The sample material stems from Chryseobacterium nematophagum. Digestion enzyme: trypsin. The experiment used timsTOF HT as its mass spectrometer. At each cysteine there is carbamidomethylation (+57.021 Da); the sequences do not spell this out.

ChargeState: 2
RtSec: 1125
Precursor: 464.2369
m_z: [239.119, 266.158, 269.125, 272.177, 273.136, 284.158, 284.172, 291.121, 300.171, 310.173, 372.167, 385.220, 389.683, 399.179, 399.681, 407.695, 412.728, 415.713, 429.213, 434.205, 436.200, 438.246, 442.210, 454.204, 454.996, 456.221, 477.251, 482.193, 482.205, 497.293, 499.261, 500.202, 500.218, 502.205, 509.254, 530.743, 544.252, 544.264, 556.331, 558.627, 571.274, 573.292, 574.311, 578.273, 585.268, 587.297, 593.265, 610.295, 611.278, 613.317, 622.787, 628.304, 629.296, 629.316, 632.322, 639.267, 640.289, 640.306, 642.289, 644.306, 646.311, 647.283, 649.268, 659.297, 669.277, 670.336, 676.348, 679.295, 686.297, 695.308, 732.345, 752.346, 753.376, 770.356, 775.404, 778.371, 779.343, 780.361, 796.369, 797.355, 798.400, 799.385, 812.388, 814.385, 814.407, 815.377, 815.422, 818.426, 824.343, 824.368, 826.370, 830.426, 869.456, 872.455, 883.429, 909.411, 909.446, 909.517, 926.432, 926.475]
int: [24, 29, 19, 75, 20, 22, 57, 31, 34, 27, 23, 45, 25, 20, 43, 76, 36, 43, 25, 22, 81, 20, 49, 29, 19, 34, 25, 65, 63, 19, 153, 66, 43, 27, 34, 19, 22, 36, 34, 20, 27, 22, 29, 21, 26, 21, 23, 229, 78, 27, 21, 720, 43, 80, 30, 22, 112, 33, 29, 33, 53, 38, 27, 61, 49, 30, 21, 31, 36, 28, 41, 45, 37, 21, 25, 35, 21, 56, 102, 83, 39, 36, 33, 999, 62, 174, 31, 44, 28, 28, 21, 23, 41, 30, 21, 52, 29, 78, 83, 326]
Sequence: LWENTHK - 99%
Modified residues: none | Molecular formula: C42H62N12O12 | Mass error: -1.9 ppm | Bond coverage: 5 of 6 | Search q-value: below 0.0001 | From protein: Aminotransferase class I/II-fold pyridoxal phosphate-dependent enzyme (D1632_11585, A0A3M7L8D9) | Residues: 307-313 | Taxon: Chryseobacterium nematophagum | Order not shown by the fragments: H6-K7
What each peak is: 272.177 a2 | 284.172 y2 | 300.171 b2 | 385.220 y3 | 399.179 y6-NH3 2+ | 407.695 y6 2+ | 429.213 b3 | 499.261 y4 | 610.295 y5-H2O | 611.278 y5-NH3 | 628.304 y5 | 644.306 b5 | 796.369 y6-H2O | 797.355 y6-NH3 | 814.385 y6